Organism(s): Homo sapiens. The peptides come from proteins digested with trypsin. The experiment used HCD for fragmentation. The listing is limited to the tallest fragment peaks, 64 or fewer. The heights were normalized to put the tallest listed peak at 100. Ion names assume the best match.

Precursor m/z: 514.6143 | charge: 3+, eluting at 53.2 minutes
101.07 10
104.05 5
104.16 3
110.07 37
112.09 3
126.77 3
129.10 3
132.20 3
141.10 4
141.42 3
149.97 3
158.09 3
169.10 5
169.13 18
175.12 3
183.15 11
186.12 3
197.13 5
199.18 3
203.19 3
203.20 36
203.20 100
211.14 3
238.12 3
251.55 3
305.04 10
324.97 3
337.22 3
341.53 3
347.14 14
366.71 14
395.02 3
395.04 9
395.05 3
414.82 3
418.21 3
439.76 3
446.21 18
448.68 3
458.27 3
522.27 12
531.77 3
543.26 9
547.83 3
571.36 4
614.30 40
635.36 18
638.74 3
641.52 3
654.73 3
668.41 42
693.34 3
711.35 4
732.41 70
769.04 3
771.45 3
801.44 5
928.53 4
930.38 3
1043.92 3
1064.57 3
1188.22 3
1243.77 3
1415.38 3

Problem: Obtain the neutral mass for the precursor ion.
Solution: The calculation (m/z − 1.00728) × 3 returns 1540.821 Da.

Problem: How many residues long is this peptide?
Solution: A total of 14 residues.

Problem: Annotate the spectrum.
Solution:
imm Q	101.07
imm M	104.05
imm R-17	112.09
y1-17	158.09
y1	175.12
b3	347.14
y6^2	366.71
a4	418.21
b4	446.21
y4-64	458.27
y4	522.27
b5	543.26
y5-64	571.36
b6	614.30
y5	635.36
y6-64	668.41
b7-18	693.34
b7	711.35
y6	732.41
y8	928.53

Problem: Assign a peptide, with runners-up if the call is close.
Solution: MSQVPAPVPLM(ox)SLR, probability 0.99

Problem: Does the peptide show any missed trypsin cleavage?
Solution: Count: 0.

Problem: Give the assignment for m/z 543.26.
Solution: m/z 543.26 is labelled b5, which refers to the first 5 residues (MSQVP), charge 1+.

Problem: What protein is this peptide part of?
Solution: Serine/arginine repetitive matrix protein 2 (SRRM2, Q9UQ35), residues 2208 to 2221.